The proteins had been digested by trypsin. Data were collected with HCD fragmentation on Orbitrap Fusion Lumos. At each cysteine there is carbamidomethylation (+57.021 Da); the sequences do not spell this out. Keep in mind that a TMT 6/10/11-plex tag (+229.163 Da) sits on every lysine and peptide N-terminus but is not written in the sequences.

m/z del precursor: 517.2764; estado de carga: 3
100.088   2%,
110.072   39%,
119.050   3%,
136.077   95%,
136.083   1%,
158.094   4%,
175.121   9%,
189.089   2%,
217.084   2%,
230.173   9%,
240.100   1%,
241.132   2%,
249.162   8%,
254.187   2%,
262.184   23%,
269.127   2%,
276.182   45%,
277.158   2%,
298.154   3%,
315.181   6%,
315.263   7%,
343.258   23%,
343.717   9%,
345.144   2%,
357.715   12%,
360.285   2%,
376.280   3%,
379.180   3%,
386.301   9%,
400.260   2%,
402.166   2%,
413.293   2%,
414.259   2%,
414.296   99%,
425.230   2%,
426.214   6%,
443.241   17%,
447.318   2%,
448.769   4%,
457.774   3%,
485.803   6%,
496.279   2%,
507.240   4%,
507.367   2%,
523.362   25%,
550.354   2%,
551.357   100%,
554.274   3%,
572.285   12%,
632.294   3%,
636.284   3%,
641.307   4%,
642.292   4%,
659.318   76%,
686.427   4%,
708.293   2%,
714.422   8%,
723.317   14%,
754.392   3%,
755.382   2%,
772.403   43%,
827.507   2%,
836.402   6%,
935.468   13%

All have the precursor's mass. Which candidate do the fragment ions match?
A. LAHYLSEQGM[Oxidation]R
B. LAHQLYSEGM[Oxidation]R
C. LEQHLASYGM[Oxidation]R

Answer: A (LAHYLSEQGM[Oxidation]R). Count the b and y ions that match: 15 for A, 6 for B and 3 for C.

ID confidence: 99%
Fragment assignments: y1 = 175.121, y3 = 379.180, y4 = 507.240, y5 = 636.284, y6 = 723.317, y7 = 836.402, b1 = 343.258, b2 = 414.296, b3 = 551.357, b3^2 = 276.182, b4 = 714.422, b4^2 = 357.715, b5 = 827.507, b5^2 = 414.259, b6^2 = 457.774, y1-17 = 158.094, y3-64 = 315.181, y4-64 = 443.241, y5-64 = 572.285, y6-64 = 659.318, y7-64 = 772.403, y8-64 = 935.468, b6-18^2 = 448.769, a1 = 315.263, a2 = 386.301, a3 = 523.362, a4 = 686.427, internal SE-28 = 189.089, internal SE = 217.084, internal YL-28 = 249.162, internal YL = 277.158, internal SEQ = 345.144, internal SEQG = 402.166, imm H = 110.072, imm Y = 136.077, intact tag = 230.173